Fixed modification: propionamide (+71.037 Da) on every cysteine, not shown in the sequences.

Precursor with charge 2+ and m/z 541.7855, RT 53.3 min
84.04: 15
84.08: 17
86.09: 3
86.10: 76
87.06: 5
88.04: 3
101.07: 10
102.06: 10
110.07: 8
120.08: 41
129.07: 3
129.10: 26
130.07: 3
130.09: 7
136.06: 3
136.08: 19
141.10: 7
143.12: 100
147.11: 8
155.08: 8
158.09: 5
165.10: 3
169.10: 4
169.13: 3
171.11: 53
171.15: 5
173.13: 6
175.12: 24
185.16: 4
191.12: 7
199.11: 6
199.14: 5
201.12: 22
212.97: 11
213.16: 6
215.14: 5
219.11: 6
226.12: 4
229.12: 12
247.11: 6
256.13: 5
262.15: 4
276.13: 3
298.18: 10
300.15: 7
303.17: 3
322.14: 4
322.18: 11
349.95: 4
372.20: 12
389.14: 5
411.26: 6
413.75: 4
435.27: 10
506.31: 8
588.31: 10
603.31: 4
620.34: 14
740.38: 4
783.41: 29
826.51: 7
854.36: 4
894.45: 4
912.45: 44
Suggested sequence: AVEYNALFR
Posterior probability: 99%
Elemental formula: C50H75N13O14
Calculated monoisotopic mass: 1081.5556 Da
Protein match: AP-1 complex subunit gamma (AP1G2, F6QYT8)
Residues: 663-671
Neutral mass: 1081.556 Da
Peak assignments: 84.04 E-H2O immonium | 86.10 L/I immonium | 87.06 N immonium | 102.06 E immonium | 120.08 F immonium | 136.08 Y immonium | 143.12 a2 | 158.09 y1-NH3 | 171.11 b2 | 175.12 y1 | 201.12 int. VE-CO | 229.12 int. VE | 300.15 b3 | 322.18 y2 | 435.27 y3 | 506.31 y4 | 603.31 y5-NH3 | 620.34 y5 | 783.41 y6 | 894.45 y7-H2O | 912.45 y7

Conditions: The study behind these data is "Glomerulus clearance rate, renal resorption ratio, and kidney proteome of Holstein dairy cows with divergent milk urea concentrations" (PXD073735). Source species: Bos taurus. Recorded for this sample: strain: German Holstein; material: kidney cortex and medulla; medium: total mixed ration, 15% crude protein. Protein cleavage by trypsin. MS used: Q Exactive HF.